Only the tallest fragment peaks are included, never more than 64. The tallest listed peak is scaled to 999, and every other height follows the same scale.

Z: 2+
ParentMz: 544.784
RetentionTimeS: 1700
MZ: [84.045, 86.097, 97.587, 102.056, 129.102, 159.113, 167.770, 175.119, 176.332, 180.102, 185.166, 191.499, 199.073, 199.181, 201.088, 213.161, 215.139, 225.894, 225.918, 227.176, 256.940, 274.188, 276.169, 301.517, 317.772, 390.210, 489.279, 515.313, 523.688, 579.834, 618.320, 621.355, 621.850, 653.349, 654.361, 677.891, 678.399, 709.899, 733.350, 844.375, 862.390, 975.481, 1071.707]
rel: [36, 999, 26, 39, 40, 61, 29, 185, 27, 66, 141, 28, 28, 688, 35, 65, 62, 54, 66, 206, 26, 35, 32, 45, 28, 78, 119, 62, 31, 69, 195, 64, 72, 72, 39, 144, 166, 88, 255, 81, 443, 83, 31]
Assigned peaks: y1 at 175.119; y2 at 276.169; y3 at 390.210; y4 at 489.279; y5 at 618.320; y6 at 733.350; y7 at 862.390; y8 at 975.481; b2 at 227.176; y7-H2O at 844.375; a2 at 199.181; E-H2O immonium at 84.045; L/I immonium at 86.097; E immonium at 102.056
Best match: LLEDEVNTR
Estimated probability: 99%
Chemical formula: C45H77N13O18
Explained intensity: 67%
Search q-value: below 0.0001
Species: Streptomyces peucetius

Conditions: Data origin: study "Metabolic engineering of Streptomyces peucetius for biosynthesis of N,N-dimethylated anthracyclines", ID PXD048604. The sample was sourced from Streptomyces peucetius subsp. caesius. Peptides were produced with trypsin as the protease. Spectra from Q Exactive HF, fragmentation method HCD.